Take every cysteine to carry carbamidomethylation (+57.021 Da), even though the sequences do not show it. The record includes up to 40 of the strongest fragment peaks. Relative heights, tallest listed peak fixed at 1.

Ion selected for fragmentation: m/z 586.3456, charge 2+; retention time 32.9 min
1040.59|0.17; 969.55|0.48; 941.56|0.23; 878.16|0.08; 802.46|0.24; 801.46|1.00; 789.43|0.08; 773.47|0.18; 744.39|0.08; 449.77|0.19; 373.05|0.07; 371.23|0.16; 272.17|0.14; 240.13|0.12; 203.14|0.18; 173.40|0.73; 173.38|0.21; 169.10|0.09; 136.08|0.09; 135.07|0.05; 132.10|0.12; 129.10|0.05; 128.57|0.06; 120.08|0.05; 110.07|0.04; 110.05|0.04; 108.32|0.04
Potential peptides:
1. SLLRPAYPAAL (medium)
Precursor neutral mass: 1170.677 Da
Assigned peaks:
y_1: 132.10
y_2: 203.14
y_4: 371.23
b_7: 801.46
b_8++: 449.77
b_9: 969.55
b_10: 1040.59
a_7: 773.47
a_9: 941.56
internal-PA: 169.10
internal-PAA: 240.13
Y immonium: 136.08

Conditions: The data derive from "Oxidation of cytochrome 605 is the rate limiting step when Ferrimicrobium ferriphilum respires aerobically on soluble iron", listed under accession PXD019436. The sample derives from Ferrimicrobium acidiphilum DSM 19497. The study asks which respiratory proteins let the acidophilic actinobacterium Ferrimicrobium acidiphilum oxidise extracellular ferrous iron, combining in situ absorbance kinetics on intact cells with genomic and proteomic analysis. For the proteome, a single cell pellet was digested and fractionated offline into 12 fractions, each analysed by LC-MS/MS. Proteolytic enzyme: trypsin. Which instrument and fragmentation? Orbitrap Fusion and HCD.